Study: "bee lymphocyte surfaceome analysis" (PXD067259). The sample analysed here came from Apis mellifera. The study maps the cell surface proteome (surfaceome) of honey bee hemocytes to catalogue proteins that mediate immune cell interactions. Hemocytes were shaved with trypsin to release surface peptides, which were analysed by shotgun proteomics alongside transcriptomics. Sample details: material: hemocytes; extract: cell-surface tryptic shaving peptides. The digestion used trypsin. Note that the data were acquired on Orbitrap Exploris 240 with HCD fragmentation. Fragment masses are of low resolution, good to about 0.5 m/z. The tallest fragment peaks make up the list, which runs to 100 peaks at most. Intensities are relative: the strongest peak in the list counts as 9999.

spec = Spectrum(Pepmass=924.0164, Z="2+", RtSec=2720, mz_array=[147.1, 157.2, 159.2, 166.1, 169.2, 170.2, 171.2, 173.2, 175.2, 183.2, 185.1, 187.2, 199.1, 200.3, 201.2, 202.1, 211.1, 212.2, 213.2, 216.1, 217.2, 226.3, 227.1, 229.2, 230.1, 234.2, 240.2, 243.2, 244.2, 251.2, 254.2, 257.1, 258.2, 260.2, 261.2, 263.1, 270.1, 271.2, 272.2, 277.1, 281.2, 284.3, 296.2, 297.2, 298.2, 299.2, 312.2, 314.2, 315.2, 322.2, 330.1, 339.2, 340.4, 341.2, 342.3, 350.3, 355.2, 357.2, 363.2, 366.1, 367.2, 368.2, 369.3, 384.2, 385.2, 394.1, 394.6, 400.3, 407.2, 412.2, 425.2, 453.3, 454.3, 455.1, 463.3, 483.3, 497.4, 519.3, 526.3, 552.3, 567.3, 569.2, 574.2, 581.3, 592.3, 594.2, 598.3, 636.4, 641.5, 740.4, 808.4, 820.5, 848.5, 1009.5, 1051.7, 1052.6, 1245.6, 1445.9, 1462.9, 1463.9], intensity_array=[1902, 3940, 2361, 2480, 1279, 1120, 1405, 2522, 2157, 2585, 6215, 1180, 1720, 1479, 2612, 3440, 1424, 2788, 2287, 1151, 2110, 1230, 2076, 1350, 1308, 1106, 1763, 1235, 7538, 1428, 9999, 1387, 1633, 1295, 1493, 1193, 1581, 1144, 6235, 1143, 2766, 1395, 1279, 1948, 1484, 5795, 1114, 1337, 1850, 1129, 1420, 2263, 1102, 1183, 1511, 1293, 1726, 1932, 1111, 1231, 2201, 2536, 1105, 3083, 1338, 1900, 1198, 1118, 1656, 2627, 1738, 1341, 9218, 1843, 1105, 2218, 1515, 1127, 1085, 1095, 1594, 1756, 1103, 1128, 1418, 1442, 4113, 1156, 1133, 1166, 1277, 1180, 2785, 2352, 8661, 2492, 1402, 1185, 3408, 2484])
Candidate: AISIPNSLPTANVDPLPK
Estimated probability: 99%
Modified residues: none
Molecular formula: C83H139N21O26
Calculated mass: 1846.0200 Da
Mass error: -1.0 ppm
Matched intensity: 36%
Bonds covered: 8 of 17
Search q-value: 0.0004
Protein: Protein LSM14 homolog A isoform X1 (LOC410015, A0A7M7R3W9)
Taxon: Apis mellifera
Order not fixed by the main ion series: A1-I2, P5-L8, P9-V13, L16-P17
Peak labels:
147.1 y1
357.2 y3
454.3 y4
569.2 y5
1051.7 y10
526.3 y10++
1462.9 y14
185.1 b2
272.2 b3
385.2 b4
227.1 y2-NH3
339.2 y3-H2O
552.3 y5-NH3
254.2 b3-H2O
367.2 b4-H2O
157.2 a2
244.2 y2 or a3
455.1 y4 iso1
1052.6 y10 iso1
1463.9 y14 iso1